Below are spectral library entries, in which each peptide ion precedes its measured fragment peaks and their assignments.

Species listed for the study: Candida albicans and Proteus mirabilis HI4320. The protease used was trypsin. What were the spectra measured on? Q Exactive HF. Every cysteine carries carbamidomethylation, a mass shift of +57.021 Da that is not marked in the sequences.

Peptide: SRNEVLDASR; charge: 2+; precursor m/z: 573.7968
120.081	8	?
129.103	31	?
130.061	7	?
130.086	12	?
136.076	10	?
147.113	19	?
157.134	5	?
158.093	27	y1-NH3
166.061	15	?
175.119	67	y1
185.092	10	?
185.129	7	?
202.119	6	?
209.106	6	?
215.139	8	?
223.155	8	?
226.082	5	internal-NE-H2O
227.114	43	b2-NH3
229.119	6	internal-EV
231.113	6	?
232.141	5	?
234.124	9	?
239.114	5	?
244.094	10	internal-NE
244.142	13	b2
245.124	17	y2-NH3
251.150	19	?
253.094	6	?
260.197	6	?
261.158	5	?
262.152	7	y2
275.125	5	?
294.181	10	?
314.172	9	?
315.175	11	y3-H2O
316.161	7	y3-NH3
333.188	100	y3
341.155	8	b3-NH3
343.163	6	internal-NEV
448.216	15	y4
458.308	5	?
459.234	8	a4
470.199	12	b4-NH3
487.226	22	b4
546.270	5	?
561.300	25	y5
564.792	7	precursor-H2O^2
586.295	17	b5
602.291	5	?
604.286	8	?
660.367	26	y6
671.386	7	a6
699.378	10	b6
716.406	6	?
742.426	8	?
789.412	11	y7
814.406	69	b7
870.396	5	?
885.436	9	b8
886.442	11	?
897.454	8	?
903.453	27	y8
944.485	6	a9
972.478	6	b9
Match probability: 99%

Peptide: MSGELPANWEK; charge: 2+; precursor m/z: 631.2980
129.103	9	y1-H2O
130.050	5	?
130.087	8	y1-NH3
141.102	6	internal-PA-CO
145.061	15	internal-SG
145.098	4	?
146.064	56	?
147.113	12	y1
159.078	4	internal-GE-CO
159.092	10	imm W
169.097	12	internal-PA
172.115	5	?
187.072	21	internal-GE
191.085	46	a2
197.129	4	?
201.069	10	b2-H2O
216.613	4	?
219.080	29	b2
243.133	18	internal-EL
246.108	6	?
256.092	6	internal-SGE-H2O
258.091	26	b3-H2O
258.145	8	y2-H2O
260.197	4	?
273.134	7	internal-NW-CO
274.104	50	internal-SGE
276.102	15	b3
276.155	12	y2
283.141	50	internal-PAN
287.140	4	?
300.158	11	internal-GEL
301.128	8	internal-NW
312.120	9	?
316.130	7	internal-WE
342.113	5	?
359.145	3	?
359.195	5	?
369.177	4	?
372.171	8	?
377.148	10	a4
387.136	4	b4-H2O
387.187	10	internal-SGEL
396.227	4	internal-LPAN
405.144	17	b4
430.172	6	internal-NWE
441.225	23	?
452.190	8	?
462.234	24	y3
469.219	17	internal-PANW
490.231	4	?
553.241	6	?
559.255	6	y4-NH3
570.268	6	?
576.280	27	y4
581.235	12	?
598.264	17	internal-PANWE
616.279	5	?
647.315	13	y5
726.352	6	y6-H2O
727.342	10	y6-NH3
744.367	100	y6
857.454	15	y7
1043.524	9	y9
1130.540	8	y10
Match probability: 99%

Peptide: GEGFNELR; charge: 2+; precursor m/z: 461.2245
120.081	100	imm F
124.040	8	?
129.103	46	?
130.087	18	?
136.076	52	?
141.066	26	?
143.118	11	?
147.113	25	?
155.118	4	?
158.092	11	y1-NH3
159.077	26	a2
166.086	4	?
171.114	9	?
173.129	11	?
175.119	37	y1
177.102	18	?
181.098	6	?
183.113	6	?
185.165	9	?
186.125	6	?
187.072	15	b2
187.144	5	?
197.128	7	?
201.123	12	?
207.113	5	?
209.092	4	?
214.119	8	?
215.139	7	?
216.098	13	a3
219.151	17	?
226.083	5	b3-H2O
226.118	11	?
234.145	9	?
241.155	5	?
244.093	10	b3
244.128	7	?
246.181	7	?
247.145	3	?
261.156	27	?
267.115	11	?
271.177	5	y2-NH3
274.187	14	?
288.203	24	y2
297.156	4	?
315.166	6	?
343.198	5	?
360.225	6	?
362.204	15	?
400.222	4	y3-NH3
417.246	9	y3
418.230	17	?
429.209	3	?
443.265	10	?
470.310	5	?
514.266	7	y4-NH3
531.291	19	y4
549.269	3	?
623.317	4	?
631.376	8	?
661.322	4	?
674.381	7	?
678.352	8	y5
735.378	37	y6
821.429	5	?
Match probability: 99%